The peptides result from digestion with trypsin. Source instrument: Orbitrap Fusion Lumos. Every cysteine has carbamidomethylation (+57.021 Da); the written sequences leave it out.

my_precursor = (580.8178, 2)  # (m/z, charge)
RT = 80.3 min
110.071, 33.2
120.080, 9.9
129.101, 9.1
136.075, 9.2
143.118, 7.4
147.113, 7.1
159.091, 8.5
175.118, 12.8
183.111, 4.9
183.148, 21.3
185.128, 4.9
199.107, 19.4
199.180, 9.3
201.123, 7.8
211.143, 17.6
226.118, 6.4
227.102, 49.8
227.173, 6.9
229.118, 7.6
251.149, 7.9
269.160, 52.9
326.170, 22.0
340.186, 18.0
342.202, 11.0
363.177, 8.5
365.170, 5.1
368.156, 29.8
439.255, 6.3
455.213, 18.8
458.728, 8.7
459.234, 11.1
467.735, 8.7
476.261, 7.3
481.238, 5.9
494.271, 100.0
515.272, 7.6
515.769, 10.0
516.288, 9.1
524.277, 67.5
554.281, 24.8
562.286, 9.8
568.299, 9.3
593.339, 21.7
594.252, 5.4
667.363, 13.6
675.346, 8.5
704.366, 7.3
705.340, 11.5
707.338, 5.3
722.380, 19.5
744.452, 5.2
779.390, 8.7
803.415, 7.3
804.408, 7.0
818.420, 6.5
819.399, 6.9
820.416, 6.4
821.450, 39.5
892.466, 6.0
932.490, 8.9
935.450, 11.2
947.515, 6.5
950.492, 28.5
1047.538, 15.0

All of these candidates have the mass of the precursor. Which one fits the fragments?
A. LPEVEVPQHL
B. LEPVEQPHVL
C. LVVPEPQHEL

The peptide is LPEVEVPQHL (A). Matched b and y ions per candidate: 15 for A, 9 for B and 3 for C.

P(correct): 0.99
Assigned peaks:
269.160,y2
494.271,y4
593.339,y5
722.380,y6
821.450,y7
950.492,y8
1047.538,y9
524.277,y9 2+
211.143,b2
340.186,b3
439.255,b4
568.299,b5
667.363,b6
892.466,b8
515.272,b9 2+
251.149,y2-H2O
476.261,y4-H2O
704.366,y6-H2O
932.490,y8-H2O
515.769,y9-NH3 2+
183.148,a2
199.107,internal PE-CO
201.123,internal EV-CO
226.118,internal PQ
227.102,internal PE
229.118,internal EV
326.170,internal PEV
363.177,internal PQH
455.213,internal PEVE
554.281,internal PEVEV
110.071,imm. H